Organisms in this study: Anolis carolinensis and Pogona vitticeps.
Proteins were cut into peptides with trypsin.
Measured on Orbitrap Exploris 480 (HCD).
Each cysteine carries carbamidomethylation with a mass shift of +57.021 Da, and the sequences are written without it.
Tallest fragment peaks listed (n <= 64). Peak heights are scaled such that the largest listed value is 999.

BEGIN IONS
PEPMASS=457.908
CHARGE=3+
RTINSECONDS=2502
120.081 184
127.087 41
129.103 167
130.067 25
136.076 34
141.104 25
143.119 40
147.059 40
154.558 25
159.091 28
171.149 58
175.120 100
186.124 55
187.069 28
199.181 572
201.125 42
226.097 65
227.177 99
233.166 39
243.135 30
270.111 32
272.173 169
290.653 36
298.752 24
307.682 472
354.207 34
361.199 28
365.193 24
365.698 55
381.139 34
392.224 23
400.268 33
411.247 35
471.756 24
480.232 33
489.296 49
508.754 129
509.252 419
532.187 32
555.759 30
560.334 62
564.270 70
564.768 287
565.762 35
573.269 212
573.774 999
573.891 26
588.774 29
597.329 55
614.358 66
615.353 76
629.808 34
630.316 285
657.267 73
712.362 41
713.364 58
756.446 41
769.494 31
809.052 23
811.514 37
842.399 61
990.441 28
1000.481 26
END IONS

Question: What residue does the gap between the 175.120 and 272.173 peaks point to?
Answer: The gap equals 97.053 and corresponds to proline (P), which has a residue mass of 97.053.

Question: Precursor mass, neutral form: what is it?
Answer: Evaluating 3 × (m/z − 1.00728) gives 1370.702 Da.

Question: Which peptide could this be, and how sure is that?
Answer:
1. LIEGTEDWRPR - 0.99

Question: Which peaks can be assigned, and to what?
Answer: 199.181 a2, 307.682 y4^2, 564.768 y9-NH3^2, 573.269 y9^2, 272.173 y2, 508.754 y8^2, 175.120 y1, 227.177 b2, 564.270 y9-H2O^2, 614.358 y4, 597.329 y4-NH3, 712.362 y5-NH3, 411.247 y3-NH3, 629.808 y10^2, 480.232 y7^2, 243.135 internal IE, 159.091 immonium W, 365.193 y5^2

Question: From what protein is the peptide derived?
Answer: PDZ and LIM domain protein 7 (PDLIM7, A0ABM5FKV2, Pogona vitticeps), residues 210 to 220.